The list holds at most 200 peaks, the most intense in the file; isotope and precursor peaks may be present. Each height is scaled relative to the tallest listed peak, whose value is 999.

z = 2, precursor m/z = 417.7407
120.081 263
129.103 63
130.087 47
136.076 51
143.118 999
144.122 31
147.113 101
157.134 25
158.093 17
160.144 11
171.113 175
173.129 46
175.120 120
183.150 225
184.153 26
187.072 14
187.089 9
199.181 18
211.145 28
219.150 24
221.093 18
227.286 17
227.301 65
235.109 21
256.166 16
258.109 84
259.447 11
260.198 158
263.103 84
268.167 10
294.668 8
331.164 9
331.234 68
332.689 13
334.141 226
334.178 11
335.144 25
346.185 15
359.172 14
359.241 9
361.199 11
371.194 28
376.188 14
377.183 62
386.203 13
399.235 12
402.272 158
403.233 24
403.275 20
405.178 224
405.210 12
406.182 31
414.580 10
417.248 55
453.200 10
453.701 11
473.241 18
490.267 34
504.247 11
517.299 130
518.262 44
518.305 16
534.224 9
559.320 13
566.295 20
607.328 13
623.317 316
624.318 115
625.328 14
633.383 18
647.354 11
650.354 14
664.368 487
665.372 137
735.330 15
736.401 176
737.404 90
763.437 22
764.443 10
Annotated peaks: 147.113 [y1 +K], 260.198 [y2 +I], 331.234 [y3 +A], 402.272 [y4 +A], 517.299 [y5 +D], 664.368 [y6 +F], 332.689 [y6(2+)], 763.437 [y7 +V], 171.113 [b2 +AV], 504.247 [b5 +FDA], 129.103 [y1-18], 130.087 [y1-17], 143.118 [a2], 187.072 [internal DA], 235.109 [internal FD-28], 256.166 [internal AAI], 258.109 [internal DAA], 263.103 [internal FD], 334.141 [internal FDA], 371.194 [internal DAAI], 405.178 [internal FDAA], 120.081 [F immonium], 144.122 [a2+i], 335.144 [internal FDA+i], 403.275 [y4+i], 406.182 [internal FDAA+i], 518.305 [y5+i], 665.372 [y6+i], 764.443 [y7+i]
Proposed peptide: AVFDAAIK (very strong, 99%)
Molecular formula: C39H63N9O11; Precursor mass error: +2.6 ppm; Matched intensity: 65%; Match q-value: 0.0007; Neutral mass: 833.467 Da

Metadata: Sample origin: Arabidopsis thaliana. Conditions of this sample: strain: Col-0; material: seedlings, 7-day-old; extract: streptavidin pull-down of biotinylated proteins, on-bead trypsin digest. Protease for the digest: trypsin. MS instrument: Orbitrap Exploris 480 | fragmentation: HCD.